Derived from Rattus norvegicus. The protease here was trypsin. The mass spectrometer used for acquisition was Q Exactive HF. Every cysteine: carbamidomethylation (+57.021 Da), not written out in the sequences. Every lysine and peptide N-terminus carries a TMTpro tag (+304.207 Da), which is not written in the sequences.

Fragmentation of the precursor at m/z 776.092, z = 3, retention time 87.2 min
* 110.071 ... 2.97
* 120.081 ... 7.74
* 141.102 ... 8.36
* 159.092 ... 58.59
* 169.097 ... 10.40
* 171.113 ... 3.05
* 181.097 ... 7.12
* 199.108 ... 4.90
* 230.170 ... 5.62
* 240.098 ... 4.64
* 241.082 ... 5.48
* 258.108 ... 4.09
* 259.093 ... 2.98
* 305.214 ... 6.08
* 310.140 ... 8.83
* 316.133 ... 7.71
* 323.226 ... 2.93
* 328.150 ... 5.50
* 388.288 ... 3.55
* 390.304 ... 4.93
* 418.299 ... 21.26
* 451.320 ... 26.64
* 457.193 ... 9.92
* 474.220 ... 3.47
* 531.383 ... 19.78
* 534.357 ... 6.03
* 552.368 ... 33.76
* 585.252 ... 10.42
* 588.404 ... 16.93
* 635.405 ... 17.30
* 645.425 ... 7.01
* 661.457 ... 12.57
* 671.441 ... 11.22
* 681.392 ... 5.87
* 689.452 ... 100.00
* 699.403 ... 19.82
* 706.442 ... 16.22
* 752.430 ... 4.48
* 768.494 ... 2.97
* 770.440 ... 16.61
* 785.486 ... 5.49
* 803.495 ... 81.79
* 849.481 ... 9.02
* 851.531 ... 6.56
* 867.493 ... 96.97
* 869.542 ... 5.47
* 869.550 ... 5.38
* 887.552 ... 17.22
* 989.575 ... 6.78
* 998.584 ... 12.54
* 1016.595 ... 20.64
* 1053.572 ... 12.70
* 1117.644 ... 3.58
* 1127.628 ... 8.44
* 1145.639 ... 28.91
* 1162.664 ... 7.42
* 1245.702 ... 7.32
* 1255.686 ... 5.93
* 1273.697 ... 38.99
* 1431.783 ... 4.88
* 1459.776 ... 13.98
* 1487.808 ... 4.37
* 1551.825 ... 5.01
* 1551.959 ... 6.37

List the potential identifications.
1) LLGTPTEEQWPAM[+15.9949]TK (confidence 99%)

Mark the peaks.
689.452 b_4 | 867.493 y_5 | 803.495 y_5-CH4SO | 159.092 immonium W | 1273.697 b_9 | 552.368 y_2 | 1145.639 b_8 | 451.320 y_1 | 418.299 b_1 | 1016.595 b_7 | 699.403 y_3 | 531.383 b_2 | 635.405 y_3-CH4SO | 887.552 b_6 | 588.404 b_3 | 770.440 y_4 | 706.442 y_4-CH4SO | 1459.776 b_10 | 1053.572 y_6 | 661.457 a_4 | 998.584 b_7-H2O | 671.441 b_4-H2O | 585.252 PTEEQ internal | 169.097 PA internal | 457.193 PTEE internal | 849.481 y_5-H2O | 310.140 PTE-H2O internal | 1127.628 b_8-H2O | 141.102 PA-CO internal | 316.133 PAM[+15.9949] internal | 1245.702 a_9 | 181.097 TP-H2O internal | 989.575 y_6-CH4SO | 305.214 whole tag | 534.357 y_2-H2O | 1255.686 b_9-H2O | 681.392 y_3-H2O | 328.150 PTE internal | 241.082 EE-H2O internal | 869.542 b_6-H2O | 390.304 a_1 | 199.108 TP internal | 1431.783 a_10 | 240.098 EQ-H2O internal | 752.430 y_4-H2O | 258.108 EQ internal | 1117.644 a_8 | 171.113 LG internal | 259.093 EE internal | 768.494 b_5-H2O

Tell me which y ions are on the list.
y1, y2, y3, y4, y5 and y6.

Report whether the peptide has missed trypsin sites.
None were missed.

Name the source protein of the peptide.
Cyclin-dependent kinase 5 (Cdk5, Q03114), residues 218 to 232.